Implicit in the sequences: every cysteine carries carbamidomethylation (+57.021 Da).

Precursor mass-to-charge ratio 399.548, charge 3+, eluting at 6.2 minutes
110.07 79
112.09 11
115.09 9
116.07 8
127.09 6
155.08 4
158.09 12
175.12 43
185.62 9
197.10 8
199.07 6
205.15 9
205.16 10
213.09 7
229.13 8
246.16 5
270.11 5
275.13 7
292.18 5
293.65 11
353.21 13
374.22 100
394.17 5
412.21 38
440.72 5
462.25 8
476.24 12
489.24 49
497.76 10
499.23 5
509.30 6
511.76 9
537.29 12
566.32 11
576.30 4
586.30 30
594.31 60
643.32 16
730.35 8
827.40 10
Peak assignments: 175.12 is y1 +R | 246.16 is y2 +A | 374.22 is y4 +GA | 489.24 is y5 +D | 586.30 is y6 +P | 293.65 is y6++ | 643.32 is y7 +G | 730.35 is y8 +S | 827.40 is y9 +P | 185.62 is b3++ +GRR | 412.21 is b8++ | 440.72 is b9++ +G | 476.24 is b10++ +A | 511.76 is b11++ +A | 158.09 is y1-NH3 | 229.13 is y2-NH3 | 197.10 is b2-NH3 | 353.21 is b3-NH3 | 537.29 is b5-NH3 | 594.31 is b6-NH3 | 127.09 is internal GP-CO | 155.08 is internal GP | 213.09 is internal PD | 270.11 is internal GPD | 112.09 is imm R-NH3
Best hit: GRRPSGPDGAAR
Estimated probability: 0.99
Other possibilities: none found
PTMs: none | Elemental formula: C47H81N21O16 | Share of listed intensity explained: 73% | Source protein: Polyhomeotic-like protein 3 (PHC3, Q8NDX5) | Protein positions: 838-849 | Precursor neutral mass: 1195.622 Da | Order taken from the database: G1-R3

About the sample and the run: The sample derives from Homo sapiens. Sample conditions: strain: U2OS; material: cells; method: Q Exactive HF; fraction: F3. Proteins were digested with trypsin. Ions fragmented via HCD.